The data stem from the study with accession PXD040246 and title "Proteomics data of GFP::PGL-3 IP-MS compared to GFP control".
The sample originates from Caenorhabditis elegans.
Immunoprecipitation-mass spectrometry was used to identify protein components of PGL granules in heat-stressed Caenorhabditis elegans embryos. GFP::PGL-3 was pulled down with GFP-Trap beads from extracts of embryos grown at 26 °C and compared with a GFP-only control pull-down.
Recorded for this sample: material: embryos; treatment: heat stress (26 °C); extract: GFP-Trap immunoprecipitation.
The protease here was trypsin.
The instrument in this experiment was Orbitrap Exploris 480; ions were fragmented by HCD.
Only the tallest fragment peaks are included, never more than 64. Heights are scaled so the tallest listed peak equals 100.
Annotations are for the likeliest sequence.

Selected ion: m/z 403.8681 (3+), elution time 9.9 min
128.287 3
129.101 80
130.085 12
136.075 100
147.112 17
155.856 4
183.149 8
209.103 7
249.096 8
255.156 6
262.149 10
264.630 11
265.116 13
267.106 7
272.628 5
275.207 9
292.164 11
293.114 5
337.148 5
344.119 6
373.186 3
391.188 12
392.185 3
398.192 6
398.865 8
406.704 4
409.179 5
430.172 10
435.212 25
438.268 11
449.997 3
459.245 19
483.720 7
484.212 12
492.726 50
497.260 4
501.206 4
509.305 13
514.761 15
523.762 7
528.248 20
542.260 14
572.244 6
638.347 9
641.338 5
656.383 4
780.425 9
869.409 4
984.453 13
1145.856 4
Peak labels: 147.112 -> y1 +K; 275.207 -> y2 +K; 438.268 -> y3 +Y; 509.305 -> y4 +A; 255.156 -> y4++; 638.347 -> y5 +E; 780.425 -> y7 +AA; 459.245 -> y8++ +H; 523.762 -> y9++ +E; 293.114 -> b2 +YE; 430.172 -> b3 +H; 501.206 -> b4 +A; 572.244 -> b5 +A; 129.101 -> y1-H2O; 130.085 -> y1-NH3; 514.761 -> y9-H2O++; 265.116 -> a2; 398.192 -> prec-NH3+++; 209.103 -> internal HA; 249.096 -> internal EH-H2O; 267.106 -> internal EH; 292.164 -> internal YK; 409.179 -> internal EHAA; 136.075 -> immonium Y
Proposed sequence: YEHAAEAYKK
Confidence: 0.99
Close rivals: none
Modified residues: none
Elemental formula: C55H80N14O17
Precursor error: -0.1 ppm
Matched intensity: 61%
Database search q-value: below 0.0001
Source protein: SGTA homodimerisation domain-containing protein (sgt-1, Q21746)
Organism: Caenorhabditis elegans
Neutral mass: 1208.582 Da
Order taken from the database: none